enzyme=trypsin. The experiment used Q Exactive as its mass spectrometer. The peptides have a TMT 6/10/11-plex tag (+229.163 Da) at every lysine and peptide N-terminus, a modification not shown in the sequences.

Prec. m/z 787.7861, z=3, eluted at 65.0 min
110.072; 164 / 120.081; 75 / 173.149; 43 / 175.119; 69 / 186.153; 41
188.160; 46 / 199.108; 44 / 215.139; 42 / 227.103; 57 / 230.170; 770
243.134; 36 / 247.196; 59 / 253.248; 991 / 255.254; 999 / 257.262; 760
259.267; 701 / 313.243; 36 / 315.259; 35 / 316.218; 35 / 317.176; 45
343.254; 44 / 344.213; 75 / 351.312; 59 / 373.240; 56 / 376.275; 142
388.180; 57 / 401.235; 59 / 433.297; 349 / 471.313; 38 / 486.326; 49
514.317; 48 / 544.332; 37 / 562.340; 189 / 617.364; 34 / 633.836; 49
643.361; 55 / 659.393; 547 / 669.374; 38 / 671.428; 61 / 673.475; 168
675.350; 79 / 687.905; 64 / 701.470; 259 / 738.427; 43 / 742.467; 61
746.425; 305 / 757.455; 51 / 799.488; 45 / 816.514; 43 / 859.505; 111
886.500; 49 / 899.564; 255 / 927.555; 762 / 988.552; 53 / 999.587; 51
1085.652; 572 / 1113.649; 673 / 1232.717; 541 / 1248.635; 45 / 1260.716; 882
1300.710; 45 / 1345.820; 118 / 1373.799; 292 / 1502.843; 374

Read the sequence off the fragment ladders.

The 3+ precursor at m/z 787.7861 corresponds to a neutral mass of 2360.336 Da.

y-ion series, C-terminus onward, starting at 19.018 (water plus a proton):
y1 376.275: +357.257 = K(+229.16)
y2 433.297: +57.022 = G
y3 562.340: +129.043 = E
y4 659.393: +97.053 = P
y5 746.425: +87.032 = S
y6 859.505: +113.080 = L/I
y7 988.552: +129.047 = E
How far from the last y ion to MH+? 1372.79 = unidentified residues

b ions, from the N-terminus, starting at a proton (1.007):
b1 344.213: +343.206 = N with the terminal +229.16
b2 701.470: +357.257 = K(+229.16)
b? 1113.649: +412.179 = unidentified residues
b? 1260.716: +147.067 = F
b? 1373.799: +113.083 = L/I
b? 1502.843: +129.044 = E

Sequence with mass gaps: NK[412.179 Da]FLELSPEGK. Read L as L or I.

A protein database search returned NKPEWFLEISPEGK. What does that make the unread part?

Gap 412.179 -> PEW (412.175)
Peptide mass: 2360.335 Da (calculated).

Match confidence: 0.99
Identified fragments: 120.081 = imm F | 199.108 = internal PE-CO | 215.139 = internal LE-CO | 227.103 = internal PE | 230.170 = whole tag | 243.134 = internal LE | 316.218 = a1 | 344.213 = b1 | 376.275 = y1 | 433.297 = y2 | 544.332 = y3-H2O | 562.340 = y3 | 659.393 = y4 | 673.475 = a2 | 701.470 = b2 | 746.425 = y5 | 859.505 = y6 | 988.552 = y7 | 1085.652 = a5 | 1113.649 = b5 | 1232.717 = a6 | 1260.716 = b6 | 1373.799 = b7 | 1502.843 = b8
Probably mixed in: IQSLAGQHSDVLESLSPVVR [z=3] - 175.119 = y1 | 471.313 = b2 | 671.428 = b4 | 742.467 = b5 | 757.455 = y7 | 799.488 = b6 | 886.500 = y8 | 999.587 = y9 | 1300.710 = y12